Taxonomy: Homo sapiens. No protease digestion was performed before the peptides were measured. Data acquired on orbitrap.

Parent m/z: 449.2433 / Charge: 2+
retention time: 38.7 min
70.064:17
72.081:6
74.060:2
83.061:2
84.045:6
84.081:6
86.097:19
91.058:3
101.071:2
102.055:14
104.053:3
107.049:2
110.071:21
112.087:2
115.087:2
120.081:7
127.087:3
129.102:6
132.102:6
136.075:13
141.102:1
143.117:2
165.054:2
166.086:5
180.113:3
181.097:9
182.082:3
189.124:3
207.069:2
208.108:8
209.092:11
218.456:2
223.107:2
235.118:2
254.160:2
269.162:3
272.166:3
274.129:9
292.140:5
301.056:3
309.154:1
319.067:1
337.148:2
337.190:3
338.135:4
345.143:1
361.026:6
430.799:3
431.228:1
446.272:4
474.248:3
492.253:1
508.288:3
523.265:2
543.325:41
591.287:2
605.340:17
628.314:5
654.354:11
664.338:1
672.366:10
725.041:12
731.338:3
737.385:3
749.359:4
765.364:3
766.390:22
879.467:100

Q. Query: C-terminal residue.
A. Leucine or isoleucine, i.e. L/I.

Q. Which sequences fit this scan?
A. QPEPRTGL
Match probability: 0.99

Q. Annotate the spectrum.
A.
70.064	P immonium
74.060	T immonium
84.045	E-H2O immonium
86.097	L/I immonium
101.071	a1
102.055	E immonium
112.087	R-NH3 immonium
132.102	y1
189.124	y2
208.108	b2-H2O
209.092	b2-NH3
272.166	y5 2+
337.148	b3-H2O
338.135	b3-NH3
446.272	y4
543.325	y5
591.287	b5-NH3
654.354	y6-H2O
672.366	y6
749.359	b7-NH3
766.390	b7

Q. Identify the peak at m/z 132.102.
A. The peak at m/z 132.102 is assigned to y1, which represents the last residue (L), charge 1+.